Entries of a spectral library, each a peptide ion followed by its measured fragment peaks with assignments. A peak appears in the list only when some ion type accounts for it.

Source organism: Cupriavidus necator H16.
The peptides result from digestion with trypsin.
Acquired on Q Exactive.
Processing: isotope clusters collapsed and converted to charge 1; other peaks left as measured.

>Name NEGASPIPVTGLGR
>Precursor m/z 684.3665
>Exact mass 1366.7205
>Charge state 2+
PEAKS
- 102.056;13 imm(E)
- 112.088;6 imm(R-NH3)
- 159.077;5 internal-AS
- 169.135;9 internal-PV-CO
- 175.120;17 y1
- 183.150;19 internal-PI-CO
- 185.093;5 internal-SP
- 197.130;8 internal-PV
- 211.145;9 internal-PI
- 216.099;37 a2
- 226.083;19 b2-H2O
- 227.067;9 b2-NH3
- 232.142;5 y2
- 244.094;72 b2
- 284.089;12 b3-NH3
- 298.178;8 internal-SPI
- 301.116;44 b3
- 350.211;7 y7++
- 355.127;8 b4-NH3
- 355.199;5 internal-PVTG
- 372.153;10 b4
- 402.249;8 y4
- 468.284;5 internal-PVTGL
- 503.295;10 y5
- 682.390;9 y7-NH3
- 699.417;90 y7
- 812.502;7 y8
- 909.554;100 y9
- 996.585;47 y10
- 1067.623;11 y11
- 1124.644;33 y12
//
Conf.: 99%

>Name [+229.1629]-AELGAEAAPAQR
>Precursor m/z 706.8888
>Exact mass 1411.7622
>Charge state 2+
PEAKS
- 101.072;3 imm(Q)
- 102.056;2 imm(E)
- 112.088;4 imm(R-NH3)
- 158.093;4 y1-NH3
- 175.120;20 y1
- 230.171;28 intact tag
- 273.214;10 a1
- 286.152;4 y2-NH3
- 297.158;5 internal-PAQ
- 301.209;10 b1
- 303.180;2 y2
- 357.191;1 y3-NH3
- 402.256;4 a2
- 430.252;16 b2
- 454.243;10 y4-NH3
- 471.269;6 y4
- 515.341;3 a3
- 542.308;2 y5
- 543.338;5 b3
- 600.357;5 b4
- 613.343;11 y6
- 671.396;5 b5
- 697.895;3 precursor-H2O++
- 742.389;2 y7
- 800.438;16 b6
- 813.428;3 y8
- 843.480;1 a7
- 870.445;8 y9
- 871.475;12 b7
- 942.510;14 b8
- 983.527;9 y10
- 1112.569;6 y11
- 1412.780;100 precursor
//
Conf.: 99%

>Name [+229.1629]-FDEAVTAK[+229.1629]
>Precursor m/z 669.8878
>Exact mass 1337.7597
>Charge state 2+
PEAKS
- 120.081;2 imm(F)
- 230.171;41 intact tag
- 349.245;4 a1
- 376.277;17 y1
- 377.240;5 b1
- 447.314;8 y2
- 492.267;14 b2
- 548.362;10 y3
- 593.314;3 a3
- 621.309;9 b3
- 647.431;4 y4
- 664.351;2 a4
- 692.346;11 b4
- 718.467;4 y5
- 763.421;2 a5
- 791.415;8 b5
- 847.510;5 y6
- 874.454;2 b6-H2O
- 892.462;4 b6
- 945.489;2 b7-H2O
- 962.537;3 y7
- 963.501;2 b7
- 1338.769;100 precursor
//
Conf.: 99%

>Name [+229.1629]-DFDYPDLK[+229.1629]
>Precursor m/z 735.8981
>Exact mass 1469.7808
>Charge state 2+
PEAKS
- 120.081;12 imm(F)
- 136.076;12 imm(Y)
- 213.088;6 internal-PD
- 230.171;80 intact tag
- 326.173;3 internal-PDL
- 345.198;31 b1
- 376.277;39 y1
- 464.272;7 a2
- 489.361;61 y2
- 492.269;10 b2
- 604.391;4 y3
- 607.294;100 b3
- 701.441;38 y4
- 726.897;3 precursor-H2O++
- 742.361;8 a4
- 770.357;25 b4
- 864.505;28 y5
- 867.410;2 b5
- 979.534;3 y6
- 982.436;30 b6
- 1095.522;5 b7
- 1126.596;8 y7
- 1470.787;95 precursor
//
Conf.: 99%

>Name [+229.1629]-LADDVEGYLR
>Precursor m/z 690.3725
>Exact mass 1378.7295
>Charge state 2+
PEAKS
- 102.056;12 imm(E)
- 112.088;6 imm(R-NH3)
- 136.077;35 imm(Y)
- 158.094;9 y1-NH3
- 175.120;48 y1
- 230.172;100 intact tag
- 271.176;12 y2-NH3
- 315.261;11 a1
- 343.256;14 b1
- 508.291;17 y4
- 529.321;12 b3
- 644.348;24 b4
- 736.401;21 y6
- 743.415;9 b5
- 851.428;13 y7
- 872.457;8 b6
- 929.481;17 b7
- 1037.493;10 y9
- 1092.540;7 b8
- 1379.736;77 precursor
//
Conf.: 99%

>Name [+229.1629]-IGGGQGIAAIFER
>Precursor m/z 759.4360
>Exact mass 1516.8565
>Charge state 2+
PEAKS
- 101.072;4 imm(Q)
- 102.056;5 imm(E)
- 112.088;6 imm(R-NH3)
- 120.082;20 imm(F)
- 158.094;5 y1-NH3
- 175.120;28 y1
- 230.172;68 intact tag
- 287.137;3 y2-NH3
- 315.261;13 a1
- 343.256;13 b1
- 400.278;3 b2
- 434.205;4 y3-NH3
- 457.300;3 b3
- 642.380;3 b5
- 699.402;16 b6
- 784.491;3 a7
- 812.488;12 b7
- 876.497;3 y8
- 883.525;15 b8
- 954.560;13 b9
- 1067.647;4 b10
- 1118.604;4 y11
- 1175.620;20 y12
- 1517.871;100 precursor
//
Conf.: 99%